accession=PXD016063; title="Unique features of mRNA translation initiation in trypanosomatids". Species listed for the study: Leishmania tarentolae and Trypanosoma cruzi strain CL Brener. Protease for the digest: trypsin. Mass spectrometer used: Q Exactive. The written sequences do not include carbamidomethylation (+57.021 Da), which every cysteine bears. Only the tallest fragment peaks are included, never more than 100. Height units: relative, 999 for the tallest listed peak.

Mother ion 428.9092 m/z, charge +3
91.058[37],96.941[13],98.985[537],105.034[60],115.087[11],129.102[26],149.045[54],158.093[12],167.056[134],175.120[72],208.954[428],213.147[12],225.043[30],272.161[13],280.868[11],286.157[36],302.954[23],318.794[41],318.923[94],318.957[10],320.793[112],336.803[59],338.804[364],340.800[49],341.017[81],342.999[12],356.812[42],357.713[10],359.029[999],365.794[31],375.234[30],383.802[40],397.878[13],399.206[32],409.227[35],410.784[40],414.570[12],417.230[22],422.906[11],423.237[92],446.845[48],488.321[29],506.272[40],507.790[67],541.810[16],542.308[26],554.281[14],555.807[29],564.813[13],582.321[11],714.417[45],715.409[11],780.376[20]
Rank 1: NRGSRPEITVR, highly likely, 90%
Modified residues: none; Mass error: -0.0 ppm; Matched intensity: 13%; Bond coverage: 6 of 10; Order not fixed by the main ion series: N1-R2, G3-R5, P6-E7
Ion assignments: 158.093 (y(1)-NH3); 175.120 (y(1)); 286.157 (b(5)++); 357.713 (y(6)++); 375.234 (y(3)); 399.206 (b(7)++); 422.906 (precursor-H2O+++); 423.237 (precursor-NH3+++); 488.321 (y(4)); 506.272 (b(9)++); 507.790 (y(9)++); 554.281 (b(5)-NH3); 555.807 (b(10)++); 714.417 (y(6)); 780.376 (b(7)-NH3)